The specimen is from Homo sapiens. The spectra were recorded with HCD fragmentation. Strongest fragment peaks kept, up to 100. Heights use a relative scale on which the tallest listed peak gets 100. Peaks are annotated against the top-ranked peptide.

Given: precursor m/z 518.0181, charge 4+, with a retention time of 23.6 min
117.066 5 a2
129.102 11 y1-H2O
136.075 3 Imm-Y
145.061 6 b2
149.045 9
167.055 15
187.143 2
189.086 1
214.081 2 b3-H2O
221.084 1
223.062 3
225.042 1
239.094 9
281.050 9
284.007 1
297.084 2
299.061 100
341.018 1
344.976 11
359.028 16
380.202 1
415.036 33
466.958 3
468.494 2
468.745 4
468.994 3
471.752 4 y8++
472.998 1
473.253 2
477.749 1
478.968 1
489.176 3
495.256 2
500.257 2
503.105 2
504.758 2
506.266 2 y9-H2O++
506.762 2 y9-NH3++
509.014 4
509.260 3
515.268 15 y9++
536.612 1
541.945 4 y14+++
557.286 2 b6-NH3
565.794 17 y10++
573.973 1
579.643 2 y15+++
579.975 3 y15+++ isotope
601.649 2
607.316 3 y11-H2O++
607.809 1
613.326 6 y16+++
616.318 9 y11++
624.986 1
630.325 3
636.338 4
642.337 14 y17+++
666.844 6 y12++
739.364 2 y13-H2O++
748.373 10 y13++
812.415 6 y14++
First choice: GSSTIKYTTTSSSSRKSYK - almost certain
Modified residues: none
Calculated mass: 2068.0437 Da
Precursor mass error: -0.2 ppm
Intensity explained: 34%
Bond coverage: 10 of 18
Neutral mass: 2068.043 Da